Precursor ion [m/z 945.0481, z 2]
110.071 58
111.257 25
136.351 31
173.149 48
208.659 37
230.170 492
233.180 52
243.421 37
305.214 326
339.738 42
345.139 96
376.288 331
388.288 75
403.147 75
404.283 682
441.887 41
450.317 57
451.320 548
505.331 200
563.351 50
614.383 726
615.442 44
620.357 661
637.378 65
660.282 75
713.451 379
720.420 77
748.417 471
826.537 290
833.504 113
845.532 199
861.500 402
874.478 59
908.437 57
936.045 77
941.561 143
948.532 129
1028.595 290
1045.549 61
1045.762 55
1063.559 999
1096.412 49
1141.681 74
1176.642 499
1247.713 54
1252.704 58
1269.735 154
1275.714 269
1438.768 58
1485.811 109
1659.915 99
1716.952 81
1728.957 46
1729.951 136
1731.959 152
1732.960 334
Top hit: [TMTpro]-VTDQISDIVYK[TMTpro]
Confidence: high
Runners-up: nothing close
Modifications: a TMTpro tag on the N-terminus and a TMTpro tag on K11
Theoretical neutral mass: 1888.0803 Da
Precursor error: +0.7 ppm
Matched intensity: 76%
Cleavages seen: 10 of 10
Source protein: Nebulin (Neb, A0A571BF58)
Position in protein: 5559-5569
Taxon: Mus musculus
What each peak is: 305.214 [tag ion], 345.139 [int. TDQ], 376.288 [a1], 404.283 [b1], 451.320 [y1], 505.331 [b2], 614.383 [y2], 620.357 [b3], 713.451 [y3], 720.420 [a4], 748.417 [b4], 826.537 [y4], 833.504 [a5], 861.500 [b5], 936.045 [parent-H2O++], 941.561 [y5], 948.532 [b6], 1028.595 [y6], 1045.549 [b7-H2O], 1063.559 [b7], 1141.681 [y7], 1176.642 [b8], 1247.713 [a9], 1252.704 [y8-NH3], 1269.735 [y8], 1275.714 [b9], 1438.768 [b10], 1485.811 [y10]

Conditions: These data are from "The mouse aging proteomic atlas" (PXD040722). This one is from Mus musculus. Recorded for this sample: strain: C57BL/6J; genotype: wild type; mixed in run: ages 6, 15, 24 and 30 months. Digestion: trypsin. The data come from Orbitrap Fusion Lumos.